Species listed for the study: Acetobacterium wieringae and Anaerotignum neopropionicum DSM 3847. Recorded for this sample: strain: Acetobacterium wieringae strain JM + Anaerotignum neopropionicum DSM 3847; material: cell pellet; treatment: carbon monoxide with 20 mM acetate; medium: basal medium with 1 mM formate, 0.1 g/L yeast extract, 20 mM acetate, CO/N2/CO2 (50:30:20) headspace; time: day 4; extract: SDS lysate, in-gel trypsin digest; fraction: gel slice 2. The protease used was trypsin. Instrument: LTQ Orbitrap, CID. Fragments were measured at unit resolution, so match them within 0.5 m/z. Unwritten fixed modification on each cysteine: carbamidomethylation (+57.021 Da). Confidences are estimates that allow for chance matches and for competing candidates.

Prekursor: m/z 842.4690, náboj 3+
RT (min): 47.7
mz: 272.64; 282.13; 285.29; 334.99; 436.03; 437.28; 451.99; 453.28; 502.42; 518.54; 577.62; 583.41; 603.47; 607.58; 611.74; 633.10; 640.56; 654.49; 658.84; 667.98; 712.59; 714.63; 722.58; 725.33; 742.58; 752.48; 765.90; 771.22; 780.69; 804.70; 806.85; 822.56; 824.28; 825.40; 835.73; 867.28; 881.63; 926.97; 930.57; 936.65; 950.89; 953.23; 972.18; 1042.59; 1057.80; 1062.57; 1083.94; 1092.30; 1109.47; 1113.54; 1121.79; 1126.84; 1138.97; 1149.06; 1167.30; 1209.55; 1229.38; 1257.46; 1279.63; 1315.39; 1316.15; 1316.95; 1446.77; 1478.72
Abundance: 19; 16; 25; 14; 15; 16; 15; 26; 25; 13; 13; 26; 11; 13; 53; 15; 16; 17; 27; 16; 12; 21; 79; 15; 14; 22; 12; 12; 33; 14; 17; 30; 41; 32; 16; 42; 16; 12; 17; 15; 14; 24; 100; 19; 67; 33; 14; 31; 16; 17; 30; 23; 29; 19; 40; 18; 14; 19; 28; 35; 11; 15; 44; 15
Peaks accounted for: 607.58 y5; 835.73 y7 +LD; 1062.57 y9 +IN; 658.84 y12++ +PGV; 765.90 y14++ +SK; 822.56 y15++ +I; 936.65 y17++ +DL; 972.18 y18++ +A; 285.29 b3 +QGV; 583.41 b6 +QGI; 1126.84 b22++; 453.28 b5-NH3; 752.48 b8-NH3; 1167.30 b23-H2O++; 654.49 b7 or b13++; 722.58 y13++ or y6
Leading candidate: QGVQGIADLISKPGVINLDFADVR, 90%
Elemental formula: C112H185N31O35; Theoretical neutral mass: 2524.3649 Da; Cleavages seen: 10 of 23; Protein: Cell division protein FtsZ (ftsZ, A0A136WE68); Organism: Anaerotignum neopropionicum; Neutral mass: 2524.385 Da; Stretches of unproven order: Q1-V3, Q4-I6, D8-L9, S11-K12, P13-V15, I16-N17, L18-D19, F20-D22, V23-R24